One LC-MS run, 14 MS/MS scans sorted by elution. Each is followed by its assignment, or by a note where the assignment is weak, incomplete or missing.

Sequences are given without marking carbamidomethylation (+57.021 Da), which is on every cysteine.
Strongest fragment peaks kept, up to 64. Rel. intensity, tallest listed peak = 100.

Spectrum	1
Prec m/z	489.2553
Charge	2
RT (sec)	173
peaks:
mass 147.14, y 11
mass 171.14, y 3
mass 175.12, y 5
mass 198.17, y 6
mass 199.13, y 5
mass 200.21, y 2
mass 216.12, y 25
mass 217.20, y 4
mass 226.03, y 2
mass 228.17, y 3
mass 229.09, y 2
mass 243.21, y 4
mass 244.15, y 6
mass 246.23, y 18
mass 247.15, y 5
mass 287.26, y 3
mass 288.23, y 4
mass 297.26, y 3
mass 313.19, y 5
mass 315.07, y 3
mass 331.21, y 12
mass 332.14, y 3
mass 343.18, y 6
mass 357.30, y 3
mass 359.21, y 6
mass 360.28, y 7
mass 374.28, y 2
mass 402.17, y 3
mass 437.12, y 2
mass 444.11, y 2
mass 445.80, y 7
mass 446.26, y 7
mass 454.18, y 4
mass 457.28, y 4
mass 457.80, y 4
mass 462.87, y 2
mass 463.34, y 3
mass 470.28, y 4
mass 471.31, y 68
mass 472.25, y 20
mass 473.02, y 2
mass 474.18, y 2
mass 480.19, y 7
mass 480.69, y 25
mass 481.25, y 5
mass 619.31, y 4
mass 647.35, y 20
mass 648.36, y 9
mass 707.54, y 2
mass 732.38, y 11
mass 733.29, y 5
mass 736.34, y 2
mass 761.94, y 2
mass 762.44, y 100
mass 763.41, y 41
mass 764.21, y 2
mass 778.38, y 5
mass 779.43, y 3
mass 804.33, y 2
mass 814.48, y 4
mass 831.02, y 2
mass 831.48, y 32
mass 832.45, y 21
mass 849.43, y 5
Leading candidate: unassigned
Measured neutral mass: 976.496 Da

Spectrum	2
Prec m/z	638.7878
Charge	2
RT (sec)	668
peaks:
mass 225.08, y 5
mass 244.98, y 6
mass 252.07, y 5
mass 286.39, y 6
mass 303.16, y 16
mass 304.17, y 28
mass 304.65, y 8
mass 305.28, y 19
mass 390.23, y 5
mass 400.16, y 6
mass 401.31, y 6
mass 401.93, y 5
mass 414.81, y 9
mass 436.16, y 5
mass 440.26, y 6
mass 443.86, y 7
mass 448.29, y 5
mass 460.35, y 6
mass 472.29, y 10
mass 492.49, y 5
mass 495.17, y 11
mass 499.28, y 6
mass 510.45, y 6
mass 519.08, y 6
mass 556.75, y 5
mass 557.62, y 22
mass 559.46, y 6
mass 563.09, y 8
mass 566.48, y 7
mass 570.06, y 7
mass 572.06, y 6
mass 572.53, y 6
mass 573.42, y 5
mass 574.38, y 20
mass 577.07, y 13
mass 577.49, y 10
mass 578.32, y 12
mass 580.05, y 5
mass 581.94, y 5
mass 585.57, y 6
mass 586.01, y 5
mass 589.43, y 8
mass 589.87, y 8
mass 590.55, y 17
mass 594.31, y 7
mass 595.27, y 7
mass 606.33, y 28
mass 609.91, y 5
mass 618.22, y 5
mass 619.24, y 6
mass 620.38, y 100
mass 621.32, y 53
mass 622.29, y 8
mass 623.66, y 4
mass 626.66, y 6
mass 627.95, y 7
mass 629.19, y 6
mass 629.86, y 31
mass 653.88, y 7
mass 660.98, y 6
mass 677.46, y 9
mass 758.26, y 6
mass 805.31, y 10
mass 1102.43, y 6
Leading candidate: AEAAEQASSEQR [high]
Bond coverage: 5 of 11
Protein: Fibronectin type-III domain-containing protein (AB1Y20_007815, A0AB34IRZ9)
Species: Prymnesium parvum
Measured neutral mass: 1275.561 Da
Annotation: 629.86 [p-H2O++], 606.33 [y_5], 303.16 [y_2], 472.29 [b_5], 805.31 [y_7], 677.46 [y_6], 1102.43 [b_11]

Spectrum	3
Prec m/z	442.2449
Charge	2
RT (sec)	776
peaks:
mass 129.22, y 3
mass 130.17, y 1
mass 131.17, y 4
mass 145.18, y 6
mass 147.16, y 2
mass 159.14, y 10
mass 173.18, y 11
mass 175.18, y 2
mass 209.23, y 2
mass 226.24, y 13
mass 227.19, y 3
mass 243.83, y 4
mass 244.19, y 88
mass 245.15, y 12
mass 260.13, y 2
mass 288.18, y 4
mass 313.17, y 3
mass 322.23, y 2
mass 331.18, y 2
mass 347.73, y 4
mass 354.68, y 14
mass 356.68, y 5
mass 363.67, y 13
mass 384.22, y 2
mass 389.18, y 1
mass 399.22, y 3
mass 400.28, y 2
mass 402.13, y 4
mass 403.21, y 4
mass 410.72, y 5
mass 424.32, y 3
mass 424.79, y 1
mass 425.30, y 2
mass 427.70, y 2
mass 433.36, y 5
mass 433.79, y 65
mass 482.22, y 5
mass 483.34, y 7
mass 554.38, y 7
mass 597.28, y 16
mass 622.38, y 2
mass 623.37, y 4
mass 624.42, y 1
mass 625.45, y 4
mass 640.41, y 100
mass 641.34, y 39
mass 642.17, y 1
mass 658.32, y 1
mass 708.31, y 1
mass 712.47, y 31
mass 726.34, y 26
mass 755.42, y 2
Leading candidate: not identified
Measured neutral mass: 882.475 Da

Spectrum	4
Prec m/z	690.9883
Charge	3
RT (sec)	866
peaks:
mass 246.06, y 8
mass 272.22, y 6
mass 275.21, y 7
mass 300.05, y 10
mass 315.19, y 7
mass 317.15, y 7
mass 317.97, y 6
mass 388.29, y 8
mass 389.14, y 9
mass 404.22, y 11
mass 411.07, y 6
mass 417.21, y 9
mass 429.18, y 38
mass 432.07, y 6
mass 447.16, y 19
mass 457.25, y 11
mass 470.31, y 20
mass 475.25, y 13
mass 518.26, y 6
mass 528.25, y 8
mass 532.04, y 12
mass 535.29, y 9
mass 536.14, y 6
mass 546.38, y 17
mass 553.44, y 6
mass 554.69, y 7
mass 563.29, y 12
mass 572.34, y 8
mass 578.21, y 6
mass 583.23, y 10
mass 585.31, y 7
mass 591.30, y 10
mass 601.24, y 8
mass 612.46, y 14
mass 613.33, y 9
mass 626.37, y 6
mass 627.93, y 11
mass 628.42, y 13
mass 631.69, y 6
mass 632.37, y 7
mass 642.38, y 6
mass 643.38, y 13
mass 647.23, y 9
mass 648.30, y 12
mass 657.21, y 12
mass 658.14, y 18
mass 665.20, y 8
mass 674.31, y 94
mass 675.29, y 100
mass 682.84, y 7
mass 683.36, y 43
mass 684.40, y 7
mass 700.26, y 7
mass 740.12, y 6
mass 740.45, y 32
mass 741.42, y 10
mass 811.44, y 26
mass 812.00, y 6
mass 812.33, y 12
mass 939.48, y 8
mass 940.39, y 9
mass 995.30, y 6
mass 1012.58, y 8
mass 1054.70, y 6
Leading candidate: none found
Measured neutral mass: 2069.943 Da

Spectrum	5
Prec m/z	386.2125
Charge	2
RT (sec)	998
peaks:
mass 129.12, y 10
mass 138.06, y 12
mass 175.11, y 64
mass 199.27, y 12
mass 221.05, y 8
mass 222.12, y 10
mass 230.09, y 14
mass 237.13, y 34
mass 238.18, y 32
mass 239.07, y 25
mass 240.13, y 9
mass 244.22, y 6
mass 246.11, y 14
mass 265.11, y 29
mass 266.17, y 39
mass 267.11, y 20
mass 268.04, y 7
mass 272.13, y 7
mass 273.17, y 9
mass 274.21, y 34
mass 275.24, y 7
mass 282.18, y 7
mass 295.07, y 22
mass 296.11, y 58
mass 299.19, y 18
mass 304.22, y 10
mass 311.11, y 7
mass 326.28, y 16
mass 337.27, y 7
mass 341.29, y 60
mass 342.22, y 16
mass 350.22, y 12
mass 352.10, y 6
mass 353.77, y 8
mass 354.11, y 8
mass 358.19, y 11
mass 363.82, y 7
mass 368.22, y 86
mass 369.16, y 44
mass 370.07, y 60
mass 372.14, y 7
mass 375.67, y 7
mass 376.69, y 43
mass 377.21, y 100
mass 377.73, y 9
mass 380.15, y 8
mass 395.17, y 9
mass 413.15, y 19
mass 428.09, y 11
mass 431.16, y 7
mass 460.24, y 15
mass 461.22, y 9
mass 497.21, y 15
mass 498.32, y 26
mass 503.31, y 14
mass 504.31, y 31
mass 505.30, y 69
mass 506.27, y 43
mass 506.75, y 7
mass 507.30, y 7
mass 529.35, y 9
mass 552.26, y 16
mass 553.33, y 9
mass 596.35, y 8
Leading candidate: no peptide assigned
Measured neutral mass: 770.410 Da

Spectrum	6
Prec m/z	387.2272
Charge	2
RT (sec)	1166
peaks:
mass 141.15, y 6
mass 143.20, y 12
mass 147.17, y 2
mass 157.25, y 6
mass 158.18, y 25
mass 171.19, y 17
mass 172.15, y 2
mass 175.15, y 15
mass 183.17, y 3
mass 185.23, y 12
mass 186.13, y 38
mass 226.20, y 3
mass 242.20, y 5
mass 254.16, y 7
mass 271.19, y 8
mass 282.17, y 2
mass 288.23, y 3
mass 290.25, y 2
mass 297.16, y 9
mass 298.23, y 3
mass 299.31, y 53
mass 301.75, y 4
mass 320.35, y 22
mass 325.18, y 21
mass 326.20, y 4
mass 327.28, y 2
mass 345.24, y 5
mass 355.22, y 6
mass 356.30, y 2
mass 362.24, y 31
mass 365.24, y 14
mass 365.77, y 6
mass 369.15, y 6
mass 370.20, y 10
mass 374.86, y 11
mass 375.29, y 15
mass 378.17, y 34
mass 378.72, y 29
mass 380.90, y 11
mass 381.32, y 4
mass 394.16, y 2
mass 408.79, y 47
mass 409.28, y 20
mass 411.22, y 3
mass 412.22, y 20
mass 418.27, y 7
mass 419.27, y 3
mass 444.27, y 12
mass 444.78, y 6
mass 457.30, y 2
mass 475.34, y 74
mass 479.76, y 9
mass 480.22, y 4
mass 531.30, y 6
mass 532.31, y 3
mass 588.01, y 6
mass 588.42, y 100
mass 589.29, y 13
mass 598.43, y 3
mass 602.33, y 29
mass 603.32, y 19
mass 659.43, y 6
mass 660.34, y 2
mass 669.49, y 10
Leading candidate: NALISQK [moderate]
Measured neutral mass: 772.440 Da
Annotation: 588.42 [y_5], 475.34 [y_4], 299.31 [b_3], 186.13 [b_2], 378.17 [p-H2O++], 362.24 [y_3], 158.18 [a_2], 412.22 [b_4], 589.29 [y_5 isotope], 271.19 [a_3], 659.43 [y_6], 345.24 [y_3-NH3], 282.17 [b_3-NH3], 147.17 [y_1], 457.30 [y_4-H2O], 660.34 [y_6 isotope]

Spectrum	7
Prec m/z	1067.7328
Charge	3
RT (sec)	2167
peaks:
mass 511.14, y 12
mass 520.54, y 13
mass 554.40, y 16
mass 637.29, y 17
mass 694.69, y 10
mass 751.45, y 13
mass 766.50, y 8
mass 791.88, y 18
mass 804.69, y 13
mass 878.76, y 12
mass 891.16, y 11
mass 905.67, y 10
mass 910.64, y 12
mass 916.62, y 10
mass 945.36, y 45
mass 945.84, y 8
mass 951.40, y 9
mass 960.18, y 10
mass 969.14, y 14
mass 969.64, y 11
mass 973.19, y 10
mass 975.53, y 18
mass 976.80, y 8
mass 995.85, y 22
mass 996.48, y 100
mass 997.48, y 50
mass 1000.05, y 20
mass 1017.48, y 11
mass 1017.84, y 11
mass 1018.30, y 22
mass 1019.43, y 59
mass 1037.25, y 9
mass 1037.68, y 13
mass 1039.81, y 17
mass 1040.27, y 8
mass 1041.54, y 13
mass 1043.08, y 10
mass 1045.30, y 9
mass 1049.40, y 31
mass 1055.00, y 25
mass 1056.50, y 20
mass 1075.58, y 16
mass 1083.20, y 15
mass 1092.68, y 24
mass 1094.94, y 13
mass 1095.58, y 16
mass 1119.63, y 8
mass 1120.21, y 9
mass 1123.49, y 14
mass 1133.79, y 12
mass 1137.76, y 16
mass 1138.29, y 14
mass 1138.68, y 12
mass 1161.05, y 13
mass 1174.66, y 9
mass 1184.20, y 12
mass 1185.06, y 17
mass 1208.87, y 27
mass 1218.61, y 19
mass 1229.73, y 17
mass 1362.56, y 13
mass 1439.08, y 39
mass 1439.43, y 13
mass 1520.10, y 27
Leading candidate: no confident match
Measured neutral mass: 3200.177 Da

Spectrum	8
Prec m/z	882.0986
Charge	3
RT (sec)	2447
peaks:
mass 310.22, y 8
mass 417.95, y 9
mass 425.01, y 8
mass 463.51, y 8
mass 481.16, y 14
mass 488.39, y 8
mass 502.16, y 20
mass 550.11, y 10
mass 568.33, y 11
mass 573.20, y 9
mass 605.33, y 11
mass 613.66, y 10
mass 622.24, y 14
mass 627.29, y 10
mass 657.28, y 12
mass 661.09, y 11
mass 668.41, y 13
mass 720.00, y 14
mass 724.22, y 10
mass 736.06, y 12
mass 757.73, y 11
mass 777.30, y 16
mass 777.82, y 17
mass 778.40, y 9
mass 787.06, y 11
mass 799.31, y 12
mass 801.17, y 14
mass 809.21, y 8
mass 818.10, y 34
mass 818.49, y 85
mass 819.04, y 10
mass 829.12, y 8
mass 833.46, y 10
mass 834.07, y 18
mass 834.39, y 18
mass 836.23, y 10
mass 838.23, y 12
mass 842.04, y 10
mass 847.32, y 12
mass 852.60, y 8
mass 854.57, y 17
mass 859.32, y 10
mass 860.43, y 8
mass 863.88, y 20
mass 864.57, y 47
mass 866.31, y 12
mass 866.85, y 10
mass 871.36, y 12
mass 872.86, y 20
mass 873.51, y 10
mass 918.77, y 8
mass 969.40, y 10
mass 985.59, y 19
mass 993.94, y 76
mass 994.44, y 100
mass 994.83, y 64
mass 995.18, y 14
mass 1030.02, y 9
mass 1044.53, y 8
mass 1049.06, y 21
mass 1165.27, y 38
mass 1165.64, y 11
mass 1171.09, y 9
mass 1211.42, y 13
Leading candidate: none found
Measured neutral mass: 2643.274 Da

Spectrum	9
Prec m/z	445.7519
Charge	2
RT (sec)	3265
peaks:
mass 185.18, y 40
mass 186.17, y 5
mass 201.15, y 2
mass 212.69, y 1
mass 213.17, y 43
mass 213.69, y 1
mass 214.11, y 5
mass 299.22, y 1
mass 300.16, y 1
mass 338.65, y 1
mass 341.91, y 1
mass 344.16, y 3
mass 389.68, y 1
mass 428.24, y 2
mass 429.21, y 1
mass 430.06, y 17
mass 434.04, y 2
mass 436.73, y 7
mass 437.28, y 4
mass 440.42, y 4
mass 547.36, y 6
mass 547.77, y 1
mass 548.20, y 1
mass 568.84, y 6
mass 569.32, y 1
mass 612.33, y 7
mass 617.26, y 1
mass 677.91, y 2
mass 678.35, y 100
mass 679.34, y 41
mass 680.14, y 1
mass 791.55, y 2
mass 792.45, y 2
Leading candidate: VIMTDALK [low]
Measured neutral mass: 889.489 Da
Annotation: 678.35 [y_6], 213.17 [b_2], 679.34 [y_6 isotope], 185.18 [a_2], 436.73 [p-H2O++], 547.36 [y_5], 344.16 [b_3]

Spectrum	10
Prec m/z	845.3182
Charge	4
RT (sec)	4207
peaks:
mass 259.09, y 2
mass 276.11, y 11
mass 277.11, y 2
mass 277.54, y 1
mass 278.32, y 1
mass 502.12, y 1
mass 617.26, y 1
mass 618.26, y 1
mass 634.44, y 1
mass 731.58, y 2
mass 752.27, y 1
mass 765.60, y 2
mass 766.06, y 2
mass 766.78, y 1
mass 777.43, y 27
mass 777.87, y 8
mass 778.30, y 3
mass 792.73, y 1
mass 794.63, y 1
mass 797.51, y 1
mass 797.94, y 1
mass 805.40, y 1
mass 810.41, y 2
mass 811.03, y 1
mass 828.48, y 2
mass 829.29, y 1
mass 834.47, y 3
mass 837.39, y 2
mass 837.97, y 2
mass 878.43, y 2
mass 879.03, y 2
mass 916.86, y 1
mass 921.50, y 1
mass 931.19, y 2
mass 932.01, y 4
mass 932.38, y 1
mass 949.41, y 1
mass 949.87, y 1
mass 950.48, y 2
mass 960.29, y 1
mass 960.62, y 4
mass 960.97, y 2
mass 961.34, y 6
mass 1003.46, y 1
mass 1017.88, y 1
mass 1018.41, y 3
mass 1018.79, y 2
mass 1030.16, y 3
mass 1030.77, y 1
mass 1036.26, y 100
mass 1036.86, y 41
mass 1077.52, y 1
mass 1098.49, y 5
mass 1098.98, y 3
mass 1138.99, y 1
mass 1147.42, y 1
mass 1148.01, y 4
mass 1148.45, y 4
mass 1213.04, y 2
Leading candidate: unassigned
Measured neutral mass: 3377.244 Da

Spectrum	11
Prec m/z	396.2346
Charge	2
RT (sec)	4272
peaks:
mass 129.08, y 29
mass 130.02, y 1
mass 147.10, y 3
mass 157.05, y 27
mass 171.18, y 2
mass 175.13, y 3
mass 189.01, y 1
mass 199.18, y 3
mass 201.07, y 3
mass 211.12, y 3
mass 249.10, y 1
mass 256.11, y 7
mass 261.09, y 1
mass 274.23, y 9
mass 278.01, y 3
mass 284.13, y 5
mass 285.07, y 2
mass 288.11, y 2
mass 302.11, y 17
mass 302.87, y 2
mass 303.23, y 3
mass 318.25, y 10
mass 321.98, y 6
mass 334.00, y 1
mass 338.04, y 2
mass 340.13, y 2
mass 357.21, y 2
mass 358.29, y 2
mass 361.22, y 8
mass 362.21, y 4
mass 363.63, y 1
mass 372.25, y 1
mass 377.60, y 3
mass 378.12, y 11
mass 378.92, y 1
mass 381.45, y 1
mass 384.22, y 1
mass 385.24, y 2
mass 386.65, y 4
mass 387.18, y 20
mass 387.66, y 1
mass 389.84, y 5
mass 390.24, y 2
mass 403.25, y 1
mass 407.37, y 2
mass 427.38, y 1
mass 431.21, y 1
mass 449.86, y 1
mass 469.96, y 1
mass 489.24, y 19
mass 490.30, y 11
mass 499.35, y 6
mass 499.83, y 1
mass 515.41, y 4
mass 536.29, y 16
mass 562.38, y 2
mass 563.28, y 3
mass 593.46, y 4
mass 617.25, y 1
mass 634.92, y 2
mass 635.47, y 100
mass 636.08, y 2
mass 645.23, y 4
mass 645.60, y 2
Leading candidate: GVVEFLK [low]
Measured neutral mass: 790.455 Da
Annotation: 635.47 [y_5], 129.08 [a_2 or y_1-H2O], 157.05 [b_2], 387.18 [p-H2O++], 536.29 [y_4], 318.25 [y_5++], 256.11 [b_3], 645.23 [b_6], 147.10 [y_1], 407.37 [y_3], 390.24 [y_3-NH3]

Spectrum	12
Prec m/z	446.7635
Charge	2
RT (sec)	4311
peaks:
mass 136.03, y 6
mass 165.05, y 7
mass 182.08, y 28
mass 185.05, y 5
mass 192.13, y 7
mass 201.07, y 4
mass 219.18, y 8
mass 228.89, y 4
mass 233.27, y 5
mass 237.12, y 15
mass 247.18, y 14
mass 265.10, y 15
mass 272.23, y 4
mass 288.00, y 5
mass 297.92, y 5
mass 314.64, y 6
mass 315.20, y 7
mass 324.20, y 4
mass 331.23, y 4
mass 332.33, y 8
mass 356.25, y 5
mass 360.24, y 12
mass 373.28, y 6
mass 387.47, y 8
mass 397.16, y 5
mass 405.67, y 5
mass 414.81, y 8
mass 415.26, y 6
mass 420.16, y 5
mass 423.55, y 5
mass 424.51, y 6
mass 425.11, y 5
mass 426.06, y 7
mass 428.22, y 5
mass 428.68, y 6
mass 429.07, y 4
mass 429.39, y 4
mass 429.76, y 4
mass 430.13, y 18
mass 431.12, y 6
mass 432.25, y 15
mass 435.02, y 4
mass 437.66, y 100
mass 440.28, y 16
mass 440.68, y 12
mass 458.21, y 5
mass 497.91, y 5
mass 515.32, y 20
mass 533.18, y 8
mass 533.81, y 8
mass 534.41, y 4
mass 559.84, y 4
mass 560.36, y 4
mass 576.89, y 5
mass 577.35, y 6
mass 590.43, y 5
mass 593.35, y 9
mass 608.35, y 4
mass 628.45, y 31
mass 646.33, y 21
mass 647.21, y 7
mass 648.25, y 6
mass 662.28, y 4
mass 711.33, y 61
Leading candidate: YTLGAVLR [moderate]
Measured neutral mass: 891.512 Da
Annotation: 437.66 [p-H2O++], 628.45 [y_6], 515.32 [y_5], 440.28 [y_4-H2O], 265.10 [b_2], 237.12 [a_2], 247.18 [b_2-H2O], 360.24 [b_3-H2O]

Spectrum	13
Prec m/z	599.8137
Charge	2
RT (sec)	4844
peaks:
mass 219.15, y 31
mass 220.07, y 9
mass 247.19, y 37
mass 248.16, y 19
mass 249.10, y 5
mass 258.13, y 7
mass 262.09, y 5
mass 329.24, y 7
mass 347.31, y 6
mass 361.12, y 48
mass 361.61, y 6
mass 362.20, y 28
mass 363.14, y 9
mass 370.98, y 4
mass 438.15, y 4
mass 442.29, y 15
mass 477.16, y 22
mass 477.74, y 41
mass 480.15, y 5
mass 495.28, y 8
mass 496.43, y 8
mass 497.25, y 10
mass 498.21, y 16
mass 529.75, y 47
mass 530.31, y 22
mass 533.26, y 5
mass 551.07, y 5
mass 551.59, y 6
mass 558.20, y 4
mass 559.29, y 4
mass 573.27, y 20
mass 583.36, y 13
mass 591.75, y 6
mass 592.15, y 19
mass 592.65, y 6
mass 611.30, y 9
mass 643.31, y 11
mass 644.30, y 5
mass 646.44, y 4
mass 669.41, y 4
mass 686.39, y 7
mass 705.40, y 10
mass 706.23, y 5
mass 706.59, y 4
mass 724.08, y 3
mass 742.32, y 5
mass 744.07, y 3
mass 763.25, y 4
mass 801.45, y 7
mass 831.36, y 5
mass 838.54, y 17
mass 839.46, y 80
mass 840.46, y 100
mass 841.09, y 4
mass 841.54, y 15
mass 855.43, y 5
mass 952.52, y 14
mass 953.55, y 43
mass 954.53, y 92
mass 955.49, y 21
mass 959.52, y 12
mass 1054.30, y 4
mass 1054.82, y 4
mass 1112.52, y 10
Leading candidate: none found
Measured neutral mass: 1197.613 Da

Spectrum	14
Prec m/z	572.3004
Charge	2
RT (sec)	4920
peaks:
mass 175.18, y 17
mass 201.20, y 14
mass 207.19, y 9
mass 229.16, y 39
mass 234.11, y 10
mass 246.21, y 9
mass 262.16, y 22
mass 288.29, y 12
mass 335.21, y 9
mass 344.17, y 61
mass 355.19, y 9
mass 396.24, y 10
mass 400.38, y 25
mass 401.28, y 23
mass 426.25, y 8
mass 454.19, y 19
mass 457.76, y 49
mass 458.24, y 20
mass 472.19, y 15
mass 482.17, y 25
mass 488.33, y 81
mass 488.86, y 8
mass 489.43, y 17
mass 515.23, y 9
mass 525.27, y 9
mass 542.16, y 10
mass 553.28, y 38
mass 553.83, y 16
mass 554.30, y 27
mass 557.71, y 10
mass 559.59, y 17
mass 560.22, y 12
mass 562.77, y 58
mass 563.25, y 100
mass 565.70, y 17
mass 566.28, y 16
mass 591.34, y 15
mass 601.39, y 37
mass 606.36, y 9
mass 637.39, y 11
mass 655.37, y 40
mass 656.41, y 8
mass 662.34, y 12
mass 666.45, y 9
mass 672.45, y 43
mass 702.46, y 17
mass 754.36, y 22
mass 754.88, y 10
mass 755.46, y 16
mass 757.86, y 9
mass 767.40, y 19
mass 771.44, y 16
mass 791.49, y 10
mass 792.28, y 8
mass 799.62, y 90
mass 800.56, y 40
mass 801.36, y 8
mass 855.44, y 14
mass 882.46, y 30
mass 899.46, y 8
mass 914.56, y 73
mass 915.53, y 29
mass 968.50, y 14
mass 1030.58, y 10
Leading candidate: EDGAVAELLAR [high]
Bond coverage: 6 of 10
Protein: RRM domain-containing protein (AB1Y20_007473, A0AB34IVB2)
Species: Prymnesium parvum
Measured neutral mass: 1142.586 Da
Annotation: 563.25 [p-H2O++], 672.45 [y_6], 601.39 [y_5], 767.40 [b_8-H2O], 175.18 [y_1], 771.44 [y_7], 472.19 [b_5 or y_4], 525.27 [b_6-H2O], 355.19 [b_4-H2O], 246.21 [y_2], 899.46 [y_9]

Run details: The material is from Prymnesium parvum. Conditions of this sample: strain: 12B1; material: lyophilized cell pellet; extract: tryptic peptides (urea/SDS lysate). Protease used: trypsin. Measured on Orbitrap Fusion (CID). MS2 resolution: low (0.5 m/z tolerance).